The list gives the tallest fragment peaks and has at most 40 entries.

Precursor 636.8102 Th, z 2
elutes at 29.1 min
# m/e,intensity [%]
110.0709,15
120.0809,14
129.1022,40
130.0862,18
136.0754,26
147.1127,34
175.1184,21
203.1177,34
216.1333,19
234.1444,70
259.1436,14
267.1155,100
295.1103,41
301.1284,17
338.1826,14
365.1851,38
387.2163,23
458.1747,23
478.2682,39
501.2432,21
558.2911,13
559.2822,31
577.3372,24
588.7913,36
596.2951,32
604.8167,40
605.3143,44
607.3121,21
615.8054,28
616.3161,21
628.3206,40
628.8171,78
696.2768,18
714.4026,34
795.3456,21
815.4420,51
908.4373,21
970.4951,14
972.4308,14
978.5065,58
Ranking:
#1 M[+15.9949]FYTHVLMSK | 99%
Mods: oxidation on M1
Chemical formula: C58H89N13O15S2
Theoretical neutral mass: 1271.6043 Da
Precursor mass error: +1.3 ppm
Intensity explained: 65%
Measured neutral mass: 1271.606 Da
Explained peaks:
- 147.11: y1
- 234.14: y2
- 365.19: y3
- 478.27: y4
- 577.34: y5
- 714.40: y6
- 815.44: y7
- 978.51: y8
- 295.11: b2
- 458.17: b3
- 696.28: b5
- 795.35: b6
- 908.44: b7
- 129.10: y1-H2O
- 130.09: y1-NH3
- 216.13: y2-H2O
- 267.12: a2
- 604.82: prec-CH4SO++
- 338.18: int. THV
- 501.24: int. YTHV
- 110.07: H immonium
- 120.08: F immonium
- 136.08: Y immonium
- 605.31: prec-CH4SO++ isotope

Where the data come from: Conditions of this sample: run type: standard; material: synthetic tryptic peptide pool. MS instrument: Orbitrap Fusion ETD | fragmentation: HCD. Material: synthetic peptides.